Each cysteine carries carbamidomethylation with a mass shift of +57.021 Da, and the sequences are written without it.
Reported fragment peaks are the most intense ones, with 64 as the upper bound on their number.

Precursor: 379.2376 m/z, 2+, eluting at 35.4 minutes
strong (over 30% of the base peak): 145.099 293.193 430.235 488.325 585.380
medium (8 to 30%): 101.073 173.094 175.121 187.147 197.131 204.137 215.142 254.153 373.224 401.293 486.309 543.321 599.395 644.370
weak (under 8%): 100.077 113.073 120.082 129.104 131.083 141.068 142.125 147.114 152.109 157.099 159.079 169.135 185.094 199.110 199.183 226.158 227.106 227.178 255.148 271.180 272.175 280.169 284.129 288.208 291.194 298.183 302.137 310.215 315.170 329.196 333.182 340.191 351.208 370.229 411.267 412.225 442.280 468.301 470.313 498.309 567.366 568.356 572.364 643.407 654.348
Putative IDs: {"TAPSLIR": "high, 98%"}
Modified residues: none
Theoretical neutral mass: 756.4494 Da
Precursor mass error: +14.8 ppm
Bond coverage: 5 of 6
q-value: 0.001
Organism: Carnobacterium maltaromaticum
Precursor neutral mass: 756.461 Da
Residues whose order the peaks leave open: T1-A2
Peak labels: a_2 (145.099); internal PS-28 (157.099); b_2 (173.094); y_1 (175.121); internal PS (185.094); internal LI-28 (199.183); internal LI (227.178); y_2-17 (271.180); internal PSL-18 (280.169); y_2 (288.208); y_5(2+) (293.193); internal PSL (298.183); p-18(2+) (370.229); y_3 (401.293); internal PSLI (411.267); y_4-18 (470.313); y_4 (488.325); y_5-18 (567.366); y_5-17 (568.356); y_5 (585.380)

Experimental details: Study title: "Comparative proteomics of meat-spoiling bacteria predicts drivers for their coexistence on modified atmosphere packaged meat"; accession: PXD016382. The sample: material: bacterial cells; medium: meat simulation medium; time: exponential growth phase. The proteins underwent trypsin digestion. The instrument in this experiment was Q Exactive HF-X; ions were fragmented by HCD.